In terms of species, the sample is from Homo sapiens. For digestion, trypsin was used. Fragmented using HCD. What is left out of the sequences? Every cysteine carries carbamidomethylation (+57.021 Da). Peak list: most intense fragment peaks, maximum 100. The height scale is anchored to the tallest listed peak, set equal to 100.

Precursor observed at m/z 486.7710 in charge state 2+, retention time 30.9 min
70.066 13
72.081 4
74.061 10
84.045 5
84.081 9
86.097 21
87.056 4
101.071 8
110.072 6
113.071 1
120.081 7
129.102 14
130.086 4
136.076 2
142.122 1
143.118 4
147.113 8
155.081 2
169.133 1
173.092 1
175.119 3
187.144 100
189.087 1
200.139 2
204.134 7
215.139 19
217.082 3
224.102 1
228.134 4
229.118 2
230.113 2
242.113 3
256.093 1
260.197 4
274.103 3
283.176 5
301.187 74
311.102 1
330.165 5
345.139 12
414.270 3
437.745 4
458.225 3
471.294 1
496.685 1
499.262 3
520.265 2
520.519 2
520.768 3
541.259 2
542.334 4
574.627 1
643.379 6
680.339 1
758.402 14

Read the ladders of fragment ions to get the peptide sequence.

The precursor has m/z 486.7710 and charge 2+, which gives a neutral mass of 971.527 Da.

The y-ion series, read from the C-terminus, with a start of 19.018 (water plus a proton):
y1 147.113: +128.095 = K
y2 204.134: +57.021 = G
y3 301.187: +97.053 = P
y4 414.270: +113.083 = L/I
y(n) 542.334: +128.064 = a gap that fits Q, or A + G (order open)
y(n) 643.379: +101.045 = T
y(n) 758.402: +115.023 = D
Difference between MH+ and the last y ion: 214.13 = a gap that fits L/I + T (order open)

b fragments, read from the N-terminus, starting with one proton (1.007):
b2 215.139: +214.132 = a gap that fits L/I + T (order open)
b3 330.165: +115.026 = D

That gives [214.132]DT[128.064]LPGK; these steps do not settle the rest. L stands for leucine or isoleucine, which have the same mass.

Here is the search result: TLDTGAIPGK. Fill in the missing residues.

TL weighs 214.132, for the gap of 214.132.
GA weighs 128.059, for the gap of 128.064.
Peptide mass: 971.529 Da (calculated).

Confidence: almost certain
Explained peaks: 147.113 [y1], 204.134 [y2], 301.187 [y3], 414.270 [y4], 542.334 [y6], 643.379 [y7], 758.402 [y8], 215.139 [b2], 330.165 [b3], 129.102 [y1-H2O], 130.086 [y1-NH3], 283.176 [y3-H2O], 541.259 [b6-H2O], 74.061 [a1], 187.144 [a2], 155.081 [int PG], 189.087 [int DT-CO], 217.082 [int DT], 229.118 [int LD], 230.113 [int TGA], 256.093 [int DTG-H2O], 274.103 [int DTG], 345.139 [int DTGA], 70.066 [imm P], 84.081 [imm K-NH3], 86.097 [imm L/I]